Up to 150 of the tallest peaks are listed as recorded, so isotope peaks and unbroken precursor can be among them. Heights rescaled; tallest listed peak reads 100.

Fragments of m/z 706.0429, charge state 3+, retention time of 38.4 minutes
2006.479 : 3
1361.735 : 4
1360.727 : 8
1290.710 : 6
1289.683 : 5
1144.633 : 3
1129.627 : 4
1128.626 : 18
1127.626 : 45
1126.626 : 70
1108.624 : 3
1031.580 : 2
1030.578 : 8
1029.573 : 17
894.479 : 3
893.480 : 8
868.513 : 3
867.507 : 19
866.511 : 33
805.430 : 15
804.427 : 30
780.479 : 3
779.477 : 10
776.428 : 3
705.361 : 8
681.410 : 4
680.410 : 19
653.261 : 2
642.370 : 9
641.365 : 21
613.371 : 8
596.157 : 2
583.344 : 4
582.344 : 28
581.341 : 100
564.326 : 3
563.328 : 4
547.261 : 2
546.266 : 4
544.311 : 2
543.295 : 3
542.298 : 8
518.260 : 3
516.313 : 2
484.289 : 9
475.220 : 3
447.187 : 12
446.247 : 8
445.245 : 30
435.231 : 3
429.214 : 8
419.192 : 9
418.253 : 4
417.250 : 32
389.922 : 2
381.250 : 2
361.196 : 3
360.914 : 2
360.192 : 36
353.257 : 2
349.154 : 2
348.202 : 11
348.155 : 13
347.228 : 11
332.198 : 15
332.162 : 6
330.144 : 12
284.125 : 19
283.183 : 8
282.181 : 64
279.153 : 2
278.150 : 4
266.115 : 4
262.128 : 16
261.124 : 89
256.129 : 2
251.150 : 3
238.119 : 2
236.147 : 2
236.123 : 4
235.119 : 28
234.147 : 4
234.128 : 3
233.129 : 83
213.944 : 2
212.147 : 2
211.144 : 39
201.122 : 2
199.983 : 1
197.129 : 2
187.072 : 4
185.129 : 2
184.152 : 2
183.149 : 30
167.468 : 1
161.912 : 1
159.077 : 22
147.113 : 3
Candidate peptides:
- DAPYVPLAYPYSVVPHLSK (confidence 99%)
PTMs: none; Molecular formula: C102H150N22O27; Theoretical neutral mass: 2115.1041 Da; Explained intensity: 61%; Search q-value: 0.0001
Explained peaks: 147.113 is y1, 159.077 is a2, 187.072 is b2, 234.147 is y2, 256.129 is a3, 266.115 is b3-H2O, 282.181 is int(PLA), 283.183 is int(PLA) iso1, 284.125 is b3, 330.144 is int(PYS-H2O), 332.162 is int(APY), 332.198 is y6-NH3^2, 347.228 is y3, 348.155 is int(PYS), 348.202 is int(PHL), 360.192 is int(PYV), 361.196 is int(PYV) iso1, 381.250 is int(VPLA), 419.192 is a4, 445.245 is int(PLAY), 446.247 is int(PLAY) iso1, 447.187 is b4, 484.289 is y4, 542.298 is int(PLAYP), 563.328 is y5-H2O, 581.341 is y5, 582.344 is y5 iso1, 583.344 is y5 iso2, 641.365 is int(PYVPLA), 642.370 is int(PYVPLA) iso1, 680.410 is y6, 681.410 is y6 iso1, 705.361 is int(PLAYPY), 779.477 is y7, 780.479 is y7 iso1, 866.511 is y8, 867.507 is y8 iso1, 868.513 is y8 iso2, 1029.573 is y9, 1030.578 is y9 iso1, 1031.580 is y9 iso2, 1108.624 is y10-H2O, 1126.626 is y10, 1127.626 is y10 iso1, 1128.626 is y10 iso2, 1129.627 is y10 iso3, 1289.683 is y11, 1360.727 is y12, 1361.735 is y12 iso1

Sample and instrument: Sample conditions: organism: Helicobacter pylori. Enzymatic digestion was performed using trypsin.